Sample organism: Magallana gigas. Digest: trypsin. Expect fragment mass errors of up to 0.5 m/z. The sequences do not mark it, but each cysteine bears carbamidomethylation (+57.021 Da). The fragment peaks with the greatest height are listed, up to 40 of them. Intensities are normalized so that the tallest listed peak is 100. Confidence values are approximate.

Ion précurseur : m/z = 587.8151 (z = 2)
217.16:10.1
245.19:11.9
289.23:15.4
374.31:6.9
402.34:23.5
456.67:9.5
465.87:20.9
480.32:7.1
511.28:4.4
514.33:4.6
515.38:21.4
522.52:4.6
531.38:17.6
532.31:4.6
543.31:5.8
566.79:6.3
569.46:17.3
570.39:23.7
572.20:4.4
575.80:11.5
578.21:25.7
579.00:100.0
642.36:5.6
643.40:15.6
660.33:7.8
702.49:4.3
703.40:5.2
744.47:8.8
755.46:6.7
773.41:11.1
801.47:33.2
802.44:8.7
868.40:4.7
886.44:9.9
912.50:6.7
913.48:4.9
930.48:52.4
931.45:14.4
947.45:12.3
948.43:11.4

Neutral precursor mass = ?
That works out to 1173.616 Da: (m/z − 1.00728) × 2.

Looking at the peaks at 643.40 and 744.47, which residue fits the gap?
For a gap of 101.07, the match is threonine (T), with residue mass 101.05.

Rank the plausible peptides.
LMEGTQILNR, 99%

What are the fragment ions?
  217.16 a(2)+
  245.19 b(2)+
  289.23 y(2)+
  374.31 b(3)+
  402.34 y(3)+
  465.87 y(8)++
  514.33 b(5)-H2O+
  515.38 y(4)+
  531.38 y(9)++
  532.31 b(5)+
  579.00 parent-H2O++
  642.36 b(6)-H2O+
  643.40 y(5)+
  660.33 b(6)+
  744.47 y(6)+
  755.46 b(7)-H2O+
  773.41 b(7)+
  801.47 y(7)+
  802.44 y(7)+ iso1
  868.40 b(8)-H2O+
  886.44 b(8)+
  912.50 y(8)-H2O+
  930.48 y(8)+
  931.45 y(8)+ iso1